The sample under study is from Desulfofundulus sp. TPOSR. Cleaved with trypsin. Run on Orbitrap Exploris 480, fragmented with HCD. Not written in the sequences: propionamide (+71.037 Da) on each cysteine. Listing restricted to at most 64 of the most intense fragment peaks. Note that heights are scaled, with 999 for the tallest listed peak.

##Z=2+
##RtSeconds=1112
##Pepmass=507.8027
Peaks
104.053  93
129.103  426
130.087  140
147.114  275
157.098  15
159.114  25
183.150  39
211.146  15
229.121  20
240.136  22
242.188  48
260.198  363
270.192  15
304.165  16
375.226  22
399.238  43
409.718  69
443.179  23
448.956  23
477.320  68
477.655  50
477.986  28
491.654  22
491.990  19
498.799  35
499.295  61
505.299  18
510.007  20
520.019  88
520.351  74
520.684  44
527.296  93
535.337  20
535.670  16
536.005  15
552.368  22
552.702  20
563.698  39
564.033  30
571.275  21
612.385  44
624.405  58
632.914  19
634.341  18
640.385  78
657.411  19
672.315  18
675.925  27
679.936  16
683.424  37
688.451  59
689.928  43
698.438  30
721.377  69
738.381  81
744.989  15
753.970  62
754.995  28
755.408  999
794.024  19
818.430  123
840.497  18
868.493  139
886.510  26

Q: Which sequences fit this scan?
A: RLEQLDLK - 99%

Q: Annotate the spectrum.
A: 755.408 b6, 129.103 y1-H2O, 260.198 y2, 147.114 y1, 130.087 y1-NH3, 868.493 b7, 527.296 b4, 738.381 b6-NH3, 640.385 b5, 499.295 prec-NH3++, 242.188 y2-H2O, 612.385 a5, 399.238 b3, 498.799 prec-H2O++, 375.226 y3, 229.121 LD internal, 840.497 a7, 270.192 b2
Likely also present: MKIRPLGERVVVKPLPSEEKTK (5+), giving 505.299 y4, 634.341 y5, 721.377 y6, 818.430 y7